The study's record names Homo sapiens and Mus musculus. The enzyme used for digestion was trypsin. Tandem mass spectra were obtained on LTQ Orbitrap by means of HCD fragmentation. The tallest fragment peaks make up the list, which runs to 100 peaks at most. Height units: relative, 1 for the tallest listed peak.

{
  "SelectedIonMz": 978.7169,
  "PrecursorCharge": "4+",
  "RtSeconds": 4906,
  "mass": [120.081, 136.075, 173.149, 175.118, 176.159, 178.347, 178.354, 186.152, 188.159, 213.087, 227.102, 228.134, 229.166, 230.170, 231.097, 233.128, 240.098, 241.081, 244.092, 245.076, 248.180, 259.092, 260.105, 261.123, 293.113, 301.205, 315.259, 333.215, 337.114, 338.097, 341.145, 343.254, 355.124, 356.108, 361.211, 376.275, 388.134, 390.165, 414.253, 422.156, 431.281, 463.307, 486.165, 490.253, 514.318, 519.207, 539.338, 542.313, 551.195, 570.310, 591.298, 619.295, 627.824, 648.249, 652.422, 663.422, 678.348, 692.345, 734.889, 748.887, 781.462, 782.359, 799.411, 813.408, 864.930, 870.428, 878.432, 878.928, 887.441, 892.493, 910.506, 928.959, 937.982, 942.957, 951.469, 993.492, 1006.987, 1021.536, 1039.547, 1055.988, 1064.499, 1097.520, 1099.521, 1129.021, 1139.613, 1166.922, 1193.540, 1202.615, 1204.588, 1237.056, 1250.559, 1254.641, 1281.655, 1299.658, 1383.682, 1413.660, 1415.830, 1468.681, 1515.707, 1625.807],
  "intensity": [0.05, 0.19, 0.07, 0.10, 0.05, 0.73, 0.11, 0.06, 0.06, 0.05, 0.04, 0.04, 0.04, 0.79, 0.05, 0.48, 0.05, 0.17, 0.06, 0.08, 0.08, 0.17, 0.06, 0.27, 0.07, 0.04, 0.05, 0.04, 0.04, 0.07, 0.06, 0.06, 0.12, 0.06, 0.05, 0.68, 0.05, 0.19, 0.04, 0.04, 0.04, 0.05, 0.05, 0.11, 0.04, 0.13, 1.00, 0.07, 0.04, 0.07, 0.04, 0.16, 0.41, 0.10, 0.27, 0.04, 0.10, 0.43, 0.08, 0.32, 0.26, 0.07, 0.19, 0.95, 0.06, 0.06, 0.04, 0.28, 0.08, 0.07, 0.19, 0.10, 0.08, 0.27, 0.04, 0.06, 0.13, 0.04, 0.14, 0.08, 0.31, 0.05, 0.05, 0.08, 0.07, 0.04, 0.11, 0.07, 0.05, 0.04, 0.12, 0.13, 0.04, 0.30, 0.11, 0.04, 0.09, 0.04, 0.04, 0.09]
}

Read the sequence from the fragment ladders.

The neutral mass is 3910.838 Da for the 4+ precursor at m/z 978.7169.

y ions, from the C-terminus, starting at water plus a proton (19.018):
y1 376.275: +357.257 = K(+229.16)
y2 539.338: +163.063 = Y
y3 652.422: +113.084 = L/I
y4 781.462: +129.040 = E
y5 910.506: +129.044 = E
y6 1039.547: +129.041 = E
y7 1202.615: +163.068 = Y
y8 1299.658: +97.043 = P
The gap from the last y ion to the whole peptide (MH+) is 2612.19, which corresponds to residues not identified by this step

The b ladder begins at 1.007 (a proton) and is read from the N-terminus:
b1 361.211: +360.204 = M with the terminal +229.16
b2 490.253: +129.042 = E
b3 619.295: +129.042 = E
b4 782.359: +163.064 = Y
b5 1139.613: +357.254 = K(+229.16)
b6 1254.641: +115.028 = D
b7 1383.682: +129.041 = E
b9 1625.807: +242.125 = a gap consistent with E + L/I

Joining the ladders at b 1625.807 and y 1299.658: 987.39 = residues not identified by this step

Sequence with mass gaps: (+229.16)-MEEYK(+229.16)DE[gap 242.125][gap 987.39]PYEEELYK(+229.16). L stands for leucine or isoleucine, which have the same mass.

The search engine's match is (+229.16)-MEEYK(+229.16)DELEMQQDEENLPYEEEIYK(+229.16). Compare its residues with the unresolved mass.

242.125 Da is LE, whose residues add up to 242.127.
987.39 Da is MQQDEENL, whose residues add up to 987.397.
Whole peptide: calculated 3910.863 Da, measured 3910.838.

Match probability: 0.99
Matched peaks:
539.338 y2
813.408 b9²⁺
230.170 cleaved tag
376.275 y1
233.128 internal PY-CO
692.345 b7²⁺
627.824 b6²⁺
748.887 b8²⁺
1064.499 b13²⁺
1299.658 y8
878.928 b10²⁺
261.123 internal PY
942.957 b11²⁺
652.422 y3
781.462 y4
136.075 imm. Y
390.165 internal PYE
910.506 y5
241.081 internal EE-H2O
259.092 internal EE
619.295 b3
1039.547 y6
1006.987 b12²⁺
519.207 internal PYEE
1254.641 b6
1250.559 b16²⁺
490.253 b2
1383.682 b7
1193.540 b15²⁺
648.249 internal PYEEE
1625.807 b9
1129.021 b14²⁺
245.076 internal DE
1055.988 b13-NH3²⁺
892.493 y5-H2O
293.113 internal EY
1202.615 y7
782.359 b4
1139.613 b5
570.310 b5²⁺
260.105 internal MQ
244.092 internal QD
231.097 internal EE-CO
361.211 b1
388.134 internal EEE
551.195 internal YEEE
422.156 internal EEY
591.298 a3
1021.536 y6-H2O
333.215 a1
1281.655 y8-H2O
228.134 internal NL